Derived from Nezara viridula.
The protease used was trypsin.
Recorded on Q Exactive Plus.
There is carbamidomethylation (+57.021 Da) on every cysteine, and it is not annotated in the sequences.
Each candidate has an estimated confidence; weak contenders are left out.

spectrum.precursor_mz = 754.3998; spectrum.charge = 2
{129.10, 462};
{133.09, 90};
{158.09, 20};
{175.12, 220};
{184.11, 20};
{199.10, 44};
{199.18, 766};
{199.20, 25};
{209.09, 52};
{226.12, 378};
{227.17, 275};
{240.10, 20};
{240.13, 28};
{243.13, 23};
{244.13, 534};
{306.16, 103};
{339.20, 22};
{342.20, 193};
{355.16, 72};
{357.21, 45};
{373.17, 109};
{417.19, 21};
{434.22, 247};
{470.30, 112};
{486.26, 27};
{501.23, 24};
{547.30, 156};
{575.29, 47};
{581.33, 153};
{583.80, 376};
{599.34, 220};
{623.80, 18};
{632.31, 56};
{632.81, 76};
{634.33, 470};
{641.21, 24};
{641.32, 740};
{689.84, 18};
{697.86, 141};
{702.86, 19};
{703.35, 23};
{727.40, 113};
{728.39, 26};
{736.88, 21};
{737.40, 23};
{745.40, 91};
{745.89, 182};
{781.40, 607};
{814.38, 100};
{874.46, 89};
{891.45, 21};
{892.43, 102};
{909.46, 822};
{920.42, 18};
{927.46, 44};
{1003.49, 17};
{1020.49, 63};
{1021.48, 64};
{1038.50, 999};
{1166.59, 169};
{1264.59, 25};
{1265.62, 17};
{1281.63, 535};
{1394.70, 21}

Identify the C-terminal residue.
Arginine, R.

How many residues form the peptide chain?
The peptide has 12 residues.

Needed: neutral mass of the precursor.
It comes to 1506.785 Da, via (m/z − 1.00728) × 2.

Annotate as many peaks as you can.
y1 175.12
y2 306.16
y3 434.22
y4 547.30
y5 634.33
y6 781.40
y7 909.46
y8 1038.50
y9 1166.59
y9 2+ 583.80
y10 1281.63
y10 2+ 641.32
y11 1394.70
y11 2+ 697.86
b2 227.17
b3 342.20
b4 470.30
b5 599.34
b6 727.40
b7 874.46
y1-NH3 158.09
y3-NH3 417.19
y7-H2O 891.45
y7-NH3 892.43
y8-H2O 1020.49
y8-NH3 1021.48
y9-NH3 2+ 575.29
y10-NH3 1264.59
y10-H2O 2+ 632.31
y10-NH3 2+ 632.81
b5-H2O 581.33
a2 199.18
parent-H2O 2+ 745.40
parent-NH3 2+ 745.89
int DK 244.13
int DKE-H2O 355.16
int IDK 357.21
int DKE 373.17
int IDKE 486.26
int DKEQ 501.23

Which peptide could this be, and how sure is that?
1. LIDKEQFSIQMR, 0.99

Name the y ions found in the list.
y1, y2, y3, y4, y5, y6, y7, y8, y9, y10 and y11.

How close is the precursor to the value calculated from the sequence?
The error is -0.9 ppm, given a calculated m/z of 754.4005.

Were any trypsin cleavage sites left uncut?
Missed cleavage count: 1; located after K4.